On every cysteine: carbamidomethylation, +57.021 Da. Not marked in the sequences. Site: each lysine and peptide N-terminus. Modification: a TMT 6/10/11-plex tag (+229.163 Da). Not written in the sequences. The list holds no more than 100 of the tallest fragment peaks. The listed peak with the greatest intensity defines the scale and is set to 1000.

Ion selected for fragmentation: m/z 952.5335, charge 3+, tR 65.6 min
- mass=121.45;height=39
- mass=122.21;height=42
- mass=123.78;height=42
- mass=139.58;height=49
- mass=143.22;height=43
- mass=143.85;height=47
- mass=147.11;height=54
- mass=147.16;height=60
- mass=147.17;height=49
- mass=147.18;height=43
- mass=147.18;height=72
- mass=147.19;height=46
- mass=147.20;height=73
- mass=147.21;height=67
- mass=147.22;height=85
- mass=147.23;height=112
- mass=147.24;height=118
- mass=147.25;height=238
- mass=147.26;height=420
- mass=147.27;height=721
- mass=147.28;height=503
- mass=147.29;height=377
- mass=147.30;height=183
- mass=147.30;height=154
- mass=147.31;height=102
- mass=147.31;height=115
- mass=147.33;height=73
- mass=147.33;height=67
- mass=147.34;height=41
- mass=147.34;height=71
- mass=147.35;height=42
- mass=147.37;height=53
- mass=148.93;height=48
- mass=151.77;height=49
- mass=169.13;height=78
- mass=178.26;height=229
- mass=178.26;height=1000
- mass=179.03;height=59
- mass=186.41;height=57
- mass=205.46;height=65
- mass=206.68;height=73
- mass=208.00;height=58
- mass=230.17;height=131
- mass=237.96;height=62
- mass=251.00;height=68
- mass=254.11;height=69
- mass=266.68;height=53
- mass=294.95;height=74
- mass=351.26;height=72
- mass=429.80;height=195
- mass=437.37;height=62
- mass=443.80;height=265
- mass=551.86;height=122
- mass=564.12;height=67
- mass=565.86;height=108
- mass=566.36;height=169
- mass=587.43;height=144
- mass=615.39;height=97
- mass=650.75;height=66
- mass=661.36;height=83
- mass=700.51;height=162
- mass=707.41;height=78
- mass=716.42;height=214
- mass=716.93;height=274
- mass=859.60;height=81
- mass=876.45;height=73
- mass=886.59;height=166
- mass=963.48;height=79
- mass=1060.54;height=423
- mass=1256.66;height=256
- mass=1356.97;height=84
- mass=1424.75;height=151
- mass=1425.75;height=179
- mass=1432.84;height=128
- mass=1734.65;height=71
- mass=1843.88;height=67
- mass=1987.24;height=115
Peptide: KLWPFVSDPAPVPSSQAAVSSAR, near certain
Modified residues: only the fixed ones; Share of listed intensity explained: 28%; Cleavages seen: 11 of 22; Order not shown by the fragments: P4-F5, S7-D8, P9-A10, P11-V12, S15-Q16, A17-R23
Peak annotations:
* 661.36 = y7
* 876.45 = y9
* 963.48 = y10
* 1060.54 = y11
* 1256.66 = y13
* 1424.75 = y15
* 587.43 = b1
* 700.51 = b2
* 886.59 = b3
* 443.80 = b3++
* 565.86 = b5++
* 615.39 = b6++
* 716.42 = b8++
* 707.41 = b8-H2O++
* 230.17 = cleaved tag
* 716.93 = b8++ isotope
* 1425.75 = y15 isotope

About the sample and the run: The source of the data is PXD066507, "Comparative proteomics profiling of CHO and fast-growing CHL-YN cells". organism=Cricetulus griseus. Sample details: tmt channels: CHO-K1-IgG cells, CHL-YN-IgG cells, lung tissue (triplicates); fraction: 23. enzyme=trypsin. Acquisition details: instrument Orbitrap Fusion Lumos, fragmentation HCD.